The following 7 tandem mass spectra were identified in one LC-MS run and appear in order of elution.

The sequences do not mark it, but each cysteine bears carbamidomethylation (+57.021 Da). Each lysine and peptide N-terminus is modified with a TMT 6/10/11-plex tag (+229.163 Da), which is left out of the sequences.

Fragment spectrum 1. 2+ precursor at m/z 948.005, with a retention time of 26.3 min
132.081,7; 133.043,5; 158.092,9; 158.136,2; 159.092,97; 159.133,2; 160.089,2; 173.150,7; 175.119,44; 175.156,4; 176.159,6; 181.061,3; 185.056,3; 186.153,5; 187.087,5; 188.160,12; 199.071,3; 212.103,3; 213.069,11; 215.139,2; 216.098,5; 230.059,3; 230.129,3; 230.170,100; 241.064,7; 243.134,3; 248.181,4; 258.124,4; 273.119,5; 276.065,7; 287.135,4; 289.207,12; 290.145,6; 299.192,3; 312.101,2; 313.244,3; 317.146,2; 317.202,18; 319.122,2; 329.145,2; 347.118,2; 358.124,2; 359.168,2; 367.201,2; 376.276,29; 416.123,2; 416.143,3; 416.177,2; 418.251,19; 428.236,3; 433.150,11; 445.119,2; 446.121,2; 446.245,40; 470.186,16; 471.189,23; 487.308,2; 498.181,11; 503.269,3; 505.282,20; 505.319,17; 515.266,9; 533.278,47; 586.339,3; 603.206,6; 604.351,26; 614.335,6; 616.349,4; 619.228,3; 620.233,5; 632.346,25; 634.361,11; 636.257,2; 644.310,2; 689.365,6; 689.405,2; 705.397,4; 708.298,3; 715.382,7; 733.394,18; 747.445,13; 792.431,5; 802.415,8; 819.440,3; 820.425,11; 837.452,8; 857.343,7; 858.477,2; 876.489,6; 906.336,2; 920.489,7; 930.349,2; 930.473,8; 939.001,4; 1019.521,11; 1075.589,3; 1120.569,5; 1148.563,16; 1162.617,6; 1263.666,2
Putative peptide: SESVTSQAELEEK
P(correct): 99%
Not ruled out: none found
Theoretical neutral mass: 1893.9937 Da
Explained peaks: 230.170 (tag ion); 287.135 (internal-SQA); 289.207 (a1); 317.146 (internal-TSQ); 317.202 (b1); 329.145 (internal-QAE); 376.276 (y1); 416.177 (internal-SQAE); 418.251 (a2); 428.236 (b2-H2O); 446.245 (b2); 487.308 (y2-H2O); 505.282 (a3); 505.319 (y2); 515.266 (b3-H2O); 533.278 (b3); 604.351 (a4); 614.335 (b4-H2O); 616.349 (y3-H2O); 632.346 (b4); 634.361 (y3); 705.397 (a5); 715.382 (b5-H2O); 733.394 (b5); 747.445 (y4); 792.431 (a6); 802.415 (b6-H2O); 820.425 (b6); 858.477 (y5-H2O); 876.489 (y5); 930.473 (b7-H2O); 939.001 (precursor-H2O(2+)); 1019.521 (b8); 1075.589 (y7); 1120.569 (a9); 1148.563 (b9); 1162.617 (y8); 1263.666 (y9)

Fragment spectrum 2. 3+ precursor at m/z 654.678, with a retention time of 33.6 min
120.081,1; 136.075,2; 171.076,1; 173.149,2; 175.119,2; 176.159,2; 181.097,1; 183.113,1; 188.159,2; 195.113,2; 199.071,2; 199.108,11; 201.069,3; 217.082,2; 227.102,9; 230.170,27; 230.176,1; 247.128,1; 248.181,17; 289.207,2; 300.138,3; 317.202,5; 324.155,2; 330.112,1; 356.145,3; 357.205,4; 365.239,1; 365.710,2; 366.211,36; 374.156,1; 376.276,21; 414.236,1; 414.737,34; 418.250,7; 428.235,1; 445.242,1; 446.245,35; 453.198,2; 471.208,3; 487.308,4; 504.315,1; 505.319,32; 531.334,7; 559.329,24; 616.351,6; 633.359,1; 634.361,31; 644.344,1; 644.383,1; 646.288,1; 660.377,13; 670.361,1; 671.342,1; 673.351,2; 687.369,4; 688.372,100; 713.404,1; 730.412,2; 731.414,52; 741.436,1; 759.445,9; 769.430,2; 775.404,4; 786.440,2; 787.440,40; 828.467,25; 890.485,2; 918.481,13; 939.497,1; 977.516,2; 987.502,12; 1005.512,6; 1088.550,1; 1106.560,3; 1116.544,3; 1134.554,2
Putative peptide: SEIEVMSEPPEEK
P(correct): 99%
Not ruled out: none found
Theoretical neutral mass: 1961.0069 Da
Explained peaks: 195.113 (internal-PP); 199.071 (internal-SE-H2O); 199.108 (internal-EP-CO); 217.082 (internal-SE); 227.102 (internal-EP); 230.170 (tag ion); 289.207 (a1); 317.202 (b1); 324.155 (internal-EPP); 356.145 (internal-PEE); 357.205 (y4-H2O(2+)); 366.211 (y4(2+)); 376.276 (y1); 414.737 (y5(2+)); 418.250 (a2); 428.235 (b2-H2O); 446.245 (b2); 453.198 (internal-EPPE); 487.308 (y2-H2O); 505.319 (y2); 531.334 (a3); 559.329 (b3); 616.351 (y3-H2O); 634.361 (y3); 660.377 (a4); 670.361 (b4-H2O); 688.372 (b4); 713.404 (y4-H2O); 731.414 (y4); 759.445 (a5); 769.430 (b5-H2O); 787.440 (b5); 828.467 (y5); 890.485 (a6); 918.481 (b6); 939.497 (y6-H2O); 977.516 (a7); 987.502 (b7-H2O); 1005.512 (b7); 1106.560 (a8); 1116.544 (b8-H2O); 1134.554 (b8)

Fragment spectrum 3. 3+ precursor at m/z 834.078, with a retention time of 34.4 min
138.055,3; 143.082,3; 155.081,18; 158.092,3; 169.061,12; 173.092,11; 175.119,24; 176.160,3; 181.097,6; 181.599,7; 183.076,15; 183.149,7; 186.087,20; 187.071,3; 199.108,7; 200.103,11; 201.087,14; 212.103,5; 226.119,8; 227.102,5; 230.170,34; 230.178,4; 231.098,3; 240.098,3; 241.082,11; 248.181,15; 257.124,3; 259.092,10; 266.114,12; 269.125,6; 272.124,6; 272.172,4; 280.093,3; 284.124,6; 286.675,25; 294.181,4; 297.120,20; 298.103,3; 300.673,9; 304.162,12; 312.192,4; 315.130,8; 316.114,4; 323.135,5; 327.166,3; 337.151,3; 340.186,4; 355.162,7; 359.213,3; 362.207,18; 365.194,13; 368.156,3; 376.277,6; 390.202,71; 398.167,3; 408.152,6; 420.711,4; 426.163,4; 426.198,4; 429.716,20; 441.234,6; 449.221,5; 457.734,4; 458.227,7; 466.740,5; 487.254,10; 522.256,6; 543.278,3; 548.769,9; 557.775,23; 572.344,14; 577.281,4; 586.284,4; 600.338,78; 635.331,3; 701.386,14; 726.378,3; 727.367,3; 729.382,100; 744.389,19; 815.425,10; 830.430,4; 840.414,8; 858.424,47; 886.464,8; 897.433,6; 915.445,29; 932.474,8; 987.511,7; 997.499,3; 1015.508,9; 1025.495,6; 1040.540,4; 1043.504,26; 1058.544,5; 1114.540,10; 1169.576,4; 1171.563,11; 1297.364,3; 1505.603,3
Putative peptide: CPLEEGQAGAAEATAAPTLEER
P(correct): 99%
Not ruled out: none found
Theoretical neutral mass: 2499.2114 Da
Explained peaks: 143.082 (internal-AA); 155.081 (internal-AT-H2O); 158.092 (y1-NH3); 169.061 (internal-EG-H2O); 173.092 (internal-AT); 175.119 (y1); 181.097 (internal-PT-H2O); 183.076 (internal-AE-H2O); 186.087 (internal-GQ); 187.071 (internal-EG); 199.108 (internal-PT); 200.103 (internal-QA); 201.087 (internal-AE); 230.170 (tag ion); 231.098 (internal-EE-CO); 241.082 (internal-EE-H2O); 257.124 (internal-GQA); 259.092 (internal-EE); 272.124 (internal-AAE); 294.181 (internal-PTL-H2O); 297.120 (internal-EGQ-H2O); 298.103 (internal-EEG-H2O); 304.162 (y2); 312.192 (internal-PTL); 315.130 (internal-EGQ); 316.114 (internal-EEG); 340.186 (internal-PLE); 362.207 (a1); 390.202 (b1); 441.234 (internal-PTLE); 487.254 (b2); 572.344 (a3); 600.338 (b3); 701.386 (a4); 726.378 (y6-H2O); 727.367 (y6-NH3); 729.382 (b4); 744.389 (y6); 815.425 (y7); 830.430 (a5); 840.414 (b5-H2O); 858.424 (b5); 886.464 (y8); 897.433 (b6-H2O); 915.445 (b6); 987.511 (y9); 1015.508 (a7); 1025.495 (b7-H2O); 1040.540 (y10-H2O); 1043.504 (b7); 1058.544 (y10); 1114.540 (b8); 1169.576 (y11-H2O); 1171.563 (b9)

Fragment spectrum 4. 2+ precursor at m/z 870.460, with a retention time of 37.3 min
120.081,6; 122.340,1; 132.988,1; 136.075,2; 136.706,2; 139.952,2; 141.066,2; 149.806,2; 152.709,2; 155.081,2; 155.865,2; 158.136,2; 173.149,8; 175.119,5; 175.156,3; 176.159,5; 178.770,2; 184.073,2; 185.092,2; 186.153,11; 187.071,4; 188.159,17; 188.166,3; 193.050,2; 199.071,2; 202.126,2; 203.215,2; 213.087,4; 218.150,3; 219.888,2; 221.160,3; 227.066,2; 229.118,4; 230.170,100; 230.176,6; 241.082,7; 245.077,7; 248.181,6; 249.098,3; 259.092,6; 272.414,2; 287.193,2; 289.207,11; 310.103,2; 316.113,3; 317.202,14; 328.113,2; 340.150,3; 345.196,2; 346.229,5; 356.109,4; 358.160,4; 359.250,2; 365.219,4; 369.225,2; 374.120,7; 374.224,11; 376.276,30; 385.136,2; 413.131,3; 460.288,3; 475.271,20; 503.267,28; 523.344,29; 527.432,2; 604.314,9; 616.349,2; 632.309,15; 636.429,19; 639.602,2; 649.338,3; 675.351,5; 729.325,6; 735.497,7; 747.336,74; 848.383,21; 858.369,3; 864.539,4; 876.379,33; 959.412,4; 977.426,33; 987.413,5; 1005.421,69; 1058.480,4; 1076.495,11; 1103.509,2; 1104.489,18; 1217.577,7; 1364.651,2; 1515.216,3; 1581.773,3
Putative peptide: SGEEDEEVLFK
P(correct): 99%
Not ruled out: none found
Theoretical neutral mass: 1738.9031 Da
Explained peaks: 120.081 (imm. F); 187.071 (internal-GE); 227.066 (internal-ED-H2O); 229.118 (internal-EV); 230.170 (tag ion); 241.082 (internal-EE-H2O); 245.077 (internal-ED); 259.092 (internal-EE); 289.207 (a1); 316.113 (internal-GEE); 317.202 (b1); 340.150 (internal-EEV-H2O); 346.229 (a2); 356.109 (internal-EED-H2O); 358.160 (internal-EEV); 359.250 (y1-NH3); 374.120 (internal-EED); 374.224 (b2); 376.276 (y1); 475.271 (a3); 503.267 (b3); 523.344 (y2); 604.314 (a4); 632.309 (b4); 636.429 (y3); 729.325 (b5-H2O); 735.497 (y4); 747.336 (b5); 848.383 (a6); 858.369 (b6-H2O); 864.539 (y5); 876.379 (b6); 977.426 (a7); 987.413 (b7-H2O); 1005.421 (b7); 1076.495 (a8); 1104.489 (b8); 1217.577 (b9); 1364.651 (b10)

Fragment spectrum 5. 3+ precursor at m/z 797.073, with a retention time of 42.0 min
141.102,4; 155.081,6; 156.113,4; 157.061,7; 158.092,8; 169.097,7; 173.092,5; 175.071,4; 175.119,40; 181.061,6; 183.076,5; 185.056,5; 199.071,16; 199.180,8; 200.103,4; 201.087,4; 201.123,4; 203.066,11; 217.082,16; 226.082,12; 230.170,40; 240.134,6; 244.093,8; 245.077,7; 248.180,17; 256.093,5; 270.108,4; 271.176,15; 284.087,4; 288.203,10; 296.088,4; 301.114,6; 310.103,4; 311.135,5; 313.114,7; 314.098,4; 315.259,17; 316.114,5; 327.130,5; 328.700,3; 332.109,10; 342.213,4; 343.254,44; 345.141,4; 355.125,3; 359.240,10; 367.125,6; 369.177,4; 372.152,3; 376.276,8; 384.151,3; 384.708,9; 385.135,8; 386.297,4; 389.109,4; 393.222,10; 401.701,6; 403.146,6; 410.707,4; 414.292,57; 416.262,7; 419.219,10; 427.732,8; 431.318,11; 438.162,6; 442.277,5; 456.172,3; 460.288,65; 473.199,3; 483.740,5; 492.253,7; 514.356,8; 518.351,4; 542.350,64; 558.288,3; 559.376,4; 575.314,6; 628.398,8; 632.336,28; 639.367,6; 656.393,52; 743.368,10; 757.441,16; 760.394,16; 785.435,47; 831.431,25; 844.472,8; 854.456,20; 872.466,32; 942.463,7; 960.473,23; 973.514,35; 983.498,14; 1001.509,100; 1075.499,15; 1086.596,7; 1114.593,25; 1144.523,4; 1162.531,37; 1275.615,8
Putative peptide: IAQNESELISDEAQGDTALR
P(correct): 99%
Not ruled out: none found
Theoretical neutral mass: 2388.1972 Da
Explained peaks: 155.081 (internal-TA-H2O); 158.092 (y1-NH3); 173.092 (internal-TA); 175.071 (internal-SD-CO); 175.119 (y1); 183.076 (internal-EA-H2O); 185.056 (internal-SD-H2O); 199.071 (internal-ES-H2O); 200.103 (internal-AQ); 201.087 (internal-EA); 201.123 (internal-IS); 203.066 (internal-SD); 217.082 (internal-ES); 226.082 (internal-NE-H2O); 230.170 (tag ion); 244.093 (internal-NE); 245.077 (internal-DE); 271.176 (y2-NH3); 288.203 (y2); 301.114 (internal-QGD); 314.098 (internal-SDE-H2O); 315.259 (a1); 316.114 (internal-DEA); 332.109 (internal-SDE); 342.213 (y3-NH3); 343.254 (b1); 345.141 (internal-GDTA); 359.240 (y3); 372.152 (internal-QNE); 386.297 (a2); 403.146 (internal-SDEA); 414.292 (b2); 442.277 (y4-H2O); 460.288 (y4); 514.356 (a3); 542.350 (b3); 558.288 (y5-NH3); 575.314 (y5); 628.398 (a4); 632.336 (y6); 639.367 (b4-NH3); 656.393 (b4); 743.368 (y7-NH3); 757.441 (a5); 760.394 (y7); 785.435 (b5); 831.431 (y8); 844.472 (a6); 854.456 (b6-H2O); 872.466 (b6); 942.463 (y9-H2O); 960.473 (y9); 973.514 (a7); 983.498 (b7-H2O); 1001.509 (b7); 1075.499 (y10); 1086.596 (a8); 1114.593 (b8); 1144.523 (y11-H2O); 1162.531 (y11); 1275.615 (y12)

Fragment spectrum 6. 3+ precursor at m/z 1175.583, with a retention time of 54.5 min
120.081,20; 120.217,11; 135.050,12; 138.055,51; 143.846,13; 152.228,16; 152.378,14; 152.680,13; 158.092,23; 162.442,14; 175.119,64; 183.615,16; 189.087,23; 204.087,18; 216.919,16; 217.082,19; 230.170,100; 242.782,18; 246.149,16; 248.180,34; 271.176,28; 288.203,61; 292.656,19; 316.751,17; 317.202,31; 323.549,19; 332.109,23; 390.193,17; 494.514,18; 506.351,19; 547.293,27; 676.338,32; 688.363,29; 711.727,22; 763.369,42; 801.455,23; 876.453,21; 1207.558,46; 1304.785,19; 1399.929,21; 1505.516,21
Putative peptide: STEESLSEDVFTESELSPIREELPSSELR
P(correct): 90%
Not ruled out: none found
Theoretical neutral mass: 3523.7256 Da
Explained peaks: 120.081 (imm. F); 158.092 (y1-NH3); 175.119 (y1); 189.087 (internal-ES-CO); 217.082 (internal-ES); 230.170 (tag ion); 271.176 (y2-NH3); 288.203 (y2); 317.202 (b1); 332.109 (internal-SED); 547.293 (b3); 676.338 (b4); 688.363 (y6); 763.369 (b5); 801.455 (y7); 876.453 (b6); 1207.558 (b9)

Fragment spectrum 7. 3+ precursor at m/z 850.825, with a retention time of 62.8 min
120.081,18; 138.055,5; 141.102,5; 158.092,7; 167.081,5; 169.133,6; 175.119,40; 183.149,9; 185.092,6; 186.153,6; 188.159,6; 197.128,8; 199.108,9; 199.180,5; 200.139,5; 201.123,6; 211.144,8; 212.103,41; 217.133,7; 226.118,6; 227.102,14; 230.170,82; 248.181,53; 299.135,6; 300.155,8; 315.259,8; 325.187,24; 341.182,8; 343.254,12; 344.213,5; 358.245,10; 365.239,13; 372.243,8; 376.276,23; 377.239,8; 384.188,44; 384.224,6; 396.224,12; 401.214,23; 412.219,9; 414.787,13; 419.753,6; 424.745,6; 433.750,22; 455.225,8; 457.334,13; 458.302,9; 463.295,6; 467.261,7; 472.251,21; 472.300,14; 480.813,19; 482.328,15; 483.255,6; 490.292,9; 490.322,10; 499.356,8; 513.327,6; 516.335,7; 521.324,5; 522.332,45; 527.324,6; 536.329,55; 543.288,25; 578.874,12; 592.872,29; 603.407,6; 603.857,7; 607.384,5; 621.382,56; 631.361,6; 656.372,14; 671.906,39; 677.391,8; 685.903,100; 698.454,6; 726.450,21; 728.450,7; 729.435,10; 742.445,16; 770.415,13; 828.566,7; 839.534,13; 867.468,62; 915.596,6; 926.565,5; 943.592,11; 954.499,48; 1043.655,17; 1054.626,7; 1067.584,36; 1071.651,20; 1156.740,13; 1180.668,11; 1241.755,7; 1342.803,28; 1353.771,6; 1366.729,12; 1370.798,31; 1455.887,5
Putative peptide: LRPFLSQLGEILSPNLAAPER
P(correct): 99%
Not ruled out: none found
Theoretical neutral mass: 2549.4532 Da
Explained peaks: 120.081 (imm. F); 158.092 (y1-NH3); 167.081 (internal-SP-H2O); 175.119 (y1); 185.092 (internal-SP); 199.108 (internal-PE-CO); 201.123 (internal-LS); 212.103 (internal-PN); 227.102 (internal-PE); 230.170 (tag ion); 299.135 (internal-SPN); 300.155 (internal-LGE); 315.259 (a1); 325.187 (internal-PNL); 343.254 (b1); 372.243 (b4(2+)); 384.188 (y3-NH3); 396.224 (internal-PNLA); 401.214 (y3); 412.219 (internal-LSPN); 455.225 (y4-NH3); 463.295 (b6-H2O(2+)); 467.261 (internal-PNLAA); 472.251 (y4); 472.300 (b6(2+)); 482.328 (b2-NH3); 499.356 (b2); 527.324 (b7-H2O(2+)); 536.329 (b7(2+)); 543.288 (y5); 592.872 (b8(2+)); 621.382 (b9(2+)); 656.372 (y6); 677.391 (b10-NH3(2+)); 685.903 (b10(2+)); 726.450 (b4-NH3); 742.445 (b11(2+)); 770.415 (y7); 839.534 (b5-NH3); 867.468 (y8); 915.596 (a6); 926.565 (b6-NH3); 943.592 (b6); 954.499 (y9); 1043.655 (a7); 1054.626 (b7-NH3); 1067.584 (y10); 1071.651 (b7); 1180.668 (y11); 1241.755 (b9); 1342.803 (a10); 1353.771 (b10-NH3); 1366.729 (y13); 1370.798 (b10)

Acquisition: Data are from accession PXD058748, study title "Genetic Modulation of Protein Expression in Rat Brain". Biological source: Rattus norvegicus. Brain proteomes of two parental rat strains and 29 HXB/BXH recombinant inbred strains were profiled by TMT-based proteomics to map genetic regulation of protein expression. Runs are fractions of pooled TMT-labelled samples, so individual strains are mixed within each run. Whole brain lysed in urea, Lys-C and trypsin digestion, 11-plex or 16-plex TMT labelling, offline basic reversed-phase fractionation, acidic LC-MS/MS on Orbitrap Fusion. Experimental condition: material: whole brain. The digestion used trypsin. Run on Orbitrap Fusion, fragmented with HCD.